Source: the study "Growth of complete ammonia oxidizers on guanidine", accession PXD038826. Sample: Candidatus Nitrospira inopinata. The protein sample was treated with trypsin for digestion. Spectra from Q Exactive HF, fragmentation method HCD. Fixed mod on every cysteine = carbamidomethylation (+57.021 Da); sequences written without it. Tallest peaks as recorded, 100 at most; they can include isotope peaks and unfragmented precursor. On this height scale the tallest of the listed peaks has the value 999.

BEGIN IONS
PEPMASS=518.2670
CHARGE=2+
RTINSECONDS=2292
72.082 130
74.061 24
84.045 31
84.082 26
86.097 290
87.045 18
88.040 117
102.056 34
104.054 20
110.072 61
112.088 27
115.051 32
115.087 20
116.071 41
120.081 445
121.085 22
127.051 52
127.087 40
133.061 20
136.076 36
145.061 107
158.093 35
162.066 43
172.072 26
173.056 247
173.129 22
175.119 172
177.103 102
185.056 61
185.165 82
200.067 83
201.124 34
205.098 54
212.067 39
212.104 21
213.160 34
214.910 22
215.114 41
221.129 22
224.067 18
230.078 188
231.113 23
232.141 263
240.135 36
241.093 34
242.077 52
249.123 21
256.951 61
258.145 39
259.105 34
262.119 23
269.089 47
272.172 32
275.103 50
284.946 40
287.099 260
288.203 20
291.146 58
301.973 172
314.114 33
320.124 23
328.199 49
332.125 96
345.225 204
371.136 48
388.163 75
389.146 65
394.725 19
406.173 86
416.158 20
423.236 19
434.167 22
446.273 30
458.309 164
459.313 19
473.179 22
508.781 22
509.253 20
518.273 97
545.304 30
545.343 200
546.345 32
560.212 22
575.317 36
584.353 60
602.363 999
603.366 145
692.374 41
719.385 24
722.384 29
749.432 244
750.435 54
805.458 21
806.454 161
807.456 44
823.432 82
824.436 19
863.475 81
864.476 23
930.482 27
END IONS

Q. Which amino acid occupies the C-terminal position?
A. R, arginine.

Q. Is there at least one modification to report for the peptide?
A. None to report.

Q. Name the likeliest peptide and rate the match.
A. DGGGFGSIIGR
Match probability: 0.99

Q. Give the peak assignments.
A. 175.12: y1, 232.14: y2, 345.23: y3, 458.31: y4, 545.34: y5, 602.36: y6, 749.43: y7, 806.45: y8, 863.48: y9, 173.06: b2, 230.08: b3, 287.10: b4, 434.17: b5, 158.09: y1-NH3, 215.11: y2-NH3, 328.20: y3-NH3, 584.35: y6-H2O, 394.73: y8-H2O++, 423.24: y9-H2O++, 212.07: b3-H2O, 269.09: b4-H2O, 416.16: b5-H2O, 473.18: b6-H2O, 560.21: b7-H2O, 88.04: a1, 145.06: a2, 259.11: a4, 406.17: a5, 115.05: int. GG, 172.07: int. GGG, 173.13: int. SI-CO, 177.10: int. GF-CO, 201.12: int. SI, 205.10: int. GF, 240.14: int. GSI-H2O, 258.15: int. GSI, 262.12: int. GGF, 86.10: immonium L/I, 112.09: immonium R-NH3, 120.08: immonium F, 121.09: immonium F iso1, 459.31: y4 iso1, 546.35: y5 iso1, 603.37: y6 iso1, 750.44: y7 iso1, 807.46: y8 iso1, 864.48: y9 iso1